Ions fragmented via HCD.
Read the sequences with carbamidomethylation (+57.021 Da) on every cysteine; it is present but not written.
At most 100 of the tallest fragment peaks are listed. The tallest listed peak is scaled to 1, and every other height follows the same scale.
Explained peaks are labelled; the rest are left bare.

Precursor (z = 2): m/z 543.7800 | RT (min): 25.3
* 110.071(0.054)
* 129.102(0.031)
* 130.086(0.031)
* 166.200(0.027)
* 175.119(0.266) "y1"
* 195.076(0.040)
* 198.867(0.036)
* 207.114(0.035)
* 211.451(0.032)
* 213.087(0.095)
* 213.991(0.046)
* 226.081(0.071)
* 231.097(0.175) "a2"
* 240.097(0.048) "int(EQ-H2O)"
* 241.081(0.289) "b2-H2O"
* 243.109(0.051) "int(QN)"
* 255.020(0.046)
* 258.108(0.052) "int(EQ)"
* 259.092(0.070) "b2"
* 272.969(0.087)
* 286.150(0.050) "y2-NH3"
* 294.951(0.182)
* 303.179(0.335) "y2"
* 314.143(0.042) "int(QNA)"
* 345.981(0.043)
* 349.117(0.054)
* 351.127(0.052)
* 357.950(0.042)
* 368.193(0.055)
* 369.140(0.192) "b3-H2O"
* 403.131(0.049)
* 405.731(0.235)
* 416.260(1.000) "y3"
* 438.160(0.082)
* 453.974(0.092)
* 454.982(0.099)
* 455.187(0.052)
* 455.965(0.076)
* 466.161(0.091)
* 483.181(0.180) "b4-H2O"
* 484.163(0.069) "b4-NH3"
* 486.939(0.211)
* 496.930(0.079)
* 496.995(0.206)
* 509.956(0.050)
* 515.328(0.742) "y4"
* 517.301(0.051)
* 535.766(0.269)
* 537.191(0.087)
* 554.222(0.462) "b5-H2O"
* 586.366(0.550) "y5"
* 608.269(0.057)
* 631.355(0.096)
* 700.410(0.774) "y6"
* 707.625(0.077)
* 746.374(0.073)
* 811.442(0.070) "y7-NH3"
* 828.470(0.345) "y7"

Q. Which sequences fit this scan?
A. {"EEQNAVLQR": "99%"}

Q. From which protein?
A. SWI/SNF-related matrix-associated actin-dependent regulator of chromatin subfamily E member 1-related (HMG20B, Q9P0W2), residues 214 to 222.

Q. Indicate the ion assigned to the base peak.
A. m/z 416.260 is identified as y3, representing the last 3 residues (LQR), charge 1+.